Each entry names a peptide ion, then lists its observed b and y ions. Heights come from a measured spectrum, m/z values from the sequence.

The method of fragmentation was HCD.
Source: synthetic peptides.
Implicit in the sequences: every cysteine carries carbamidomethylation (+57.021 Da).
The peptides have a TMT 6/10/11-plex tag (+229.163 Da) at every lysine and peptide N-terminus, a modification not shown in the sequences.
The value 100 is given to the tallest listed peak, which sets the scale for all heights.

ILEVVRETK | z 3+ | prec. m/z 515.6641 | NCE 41
585.381, 100.00 "b3+" / 684.449, 56.01 "b4+" / 606.366, 41.99 "y3+" / 477.323, 37.99 "y2+" / 376.276, 36.01 "y1+" / 343.254, 34.01 "b1+" /
456.338, 31.01 "b2+" / 480.806, 27.00 "y6++" / 601.869, 22.00 "y8++" / 783.518, 15.00 "b5+" / 470.313, 14.00 "b6++" / 545.327, 8.00 "y7++" /
534.834, 5.00 "b7++" / 381.737, 3.00 "y4++" / 431.271, 3.00 "y5++" / 762.467, 3.00 "y4+" / 960.604, 3.00 "y6+" / 1202.731, 3.00 "y8+"

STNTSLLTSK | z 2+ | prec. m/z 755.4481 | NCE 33
564.355, 100.00 "y3+" / 463.308, 79.98 "y2+" / 677.440, 75.98 "y4+" / 376.276, 68.99 "y1+" / 833.457, 66.02 "b6+" / 317.202, 62.99 "b1+" /
720.373, 60.01 "b5+" / 946.541, 54.98 "b7+" / 877.556, 43.99 "y6+" / 532.293, 39.99 "b3+" / 633.341, 39.99 "b4+" / 418.250, 36.01 "b2+" /
790.524, 35.01 "y5+" / 1047.588, 31.01 "b8+" / 978.603, 24.00 "y7+" / 1193.694, 23.00 "y9+" / 1092.646, 17.00 "y8+" / 1134.620, 11.00 "b9+"

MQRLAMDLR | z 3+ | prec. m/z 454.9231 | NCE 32
538.283, 100.00 "b7++" / 288.203, 70.02 "y2+" / 175.119, 9.00 "y1+" / 605.308, 6.00 "y5+" / 323.189, 5.00 "b3++" / 489.269, 5.00 "b2+" /
361.211, 4.00 "b1+" / 415.249, 3.00 "b5++" / 480.770, 3.00 "b6++" / 534.270, 3.00 "y4+" / 594.825, 3.00 "b8++" / 718.392, 3.00 "y6+" /
403.230, 2.00 "y3+" / 501.779, 1.00 "y8++"

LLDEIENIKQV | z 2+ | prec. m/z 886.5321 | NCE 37
571.365, 100.00 "b3+" / 343.254, 81.01 "b1+" / 603.403, 56.98 "y3+" / 700.408, 56.01 "b4+" / 763.963, 54.00 "b9++" / 1056.578, 39.99 "b7+" /
942.535, 33.01 "b6+" / 456.338, 32.01 "b2+" / 813.492, 31.01 "b5+" / 827.993, 30.00 "b10++" / 959.572, 28.00 "y6+" / 830.530, 26.00 "y5+" /
1169.661, 25.00 "b8+" / 1201.699, 25.00 "y8+" / 1429.810, 18.01 "y10+" / 1316.726, 17.00 "y9+" / 716.487, 16.00 "y4+" / 1072.656, 12.00 "y7+" /
246.145, 2.00 "y2+"

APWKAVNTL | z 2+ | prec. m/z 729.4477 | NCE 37
301.207, 100.00 "b1+" / 506.821, 56.01 "b5++" / 613.377, 54.00 "b7++" / 556.355, 46.00 "b6++" / 1157.688, 40.99 "y8+" / 471.302, 32.01 "b4++" /
663.900, 15.00 "b8++" / 874.556, 12.00 "y6+" / 579.348, 8.00 "y8++" / 584.339, 7.00 "b3+" / 398.260, 5.00 "b2+" / 233.150, 4.00 "y2+" /
1012.634, 4.00 "b5+" / 1060.635, 4.00 "y7+" / 941.597, 3.00 "b4+" / 1111.703, 3.00 "b6+" / 347.193, 1.00 "y3+" / 446.261, 1.00 "y4+" /
1225.746, 1.00 "b7+"